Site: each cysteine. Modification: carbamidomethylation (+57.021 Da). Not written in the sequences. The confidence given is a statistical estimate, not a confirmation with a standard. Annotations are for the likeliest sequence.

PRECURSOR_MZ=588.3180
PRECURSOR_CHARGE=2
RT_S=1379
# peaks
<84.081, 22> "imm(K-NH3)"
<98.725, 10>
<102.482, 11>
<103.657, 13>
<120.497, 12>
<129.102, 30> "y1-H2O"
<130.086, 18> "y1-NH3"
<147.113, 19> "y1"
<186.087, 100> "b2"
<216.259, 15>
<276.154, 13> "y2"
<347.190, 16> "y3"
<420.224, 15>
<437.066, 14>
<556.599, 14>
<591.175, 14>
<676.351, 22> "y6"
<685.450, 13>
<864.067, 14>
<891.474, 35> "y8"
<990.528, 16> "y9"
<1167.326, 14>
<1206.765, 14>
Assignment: ANVSKSELAEK (0.99)
Formula: C49H86N14O19
Monoisotopic mass: 1174.6194 Da
Mass error: +1.8 ppm
Matched intensity: 63%
Bonds covered: 6 of 10
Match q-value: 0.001
From protein: 40S ribosomal protein S24 (CHLRE_10g456200v5, A8I0I1)
Taxon: Chlamydomonas reinhardtii
Observed mass: 1174.621 Da
Stretches of unproven order: A1-N2, S4-K5, S6-L8

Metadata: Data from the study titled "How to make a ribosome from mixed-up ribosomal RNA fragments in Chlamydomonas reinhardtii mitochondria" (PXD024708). This sample is of Chlamydomonas reinhardtii origin. Proteolytic enzyme: trypsin. Data were collected on Q Exactive.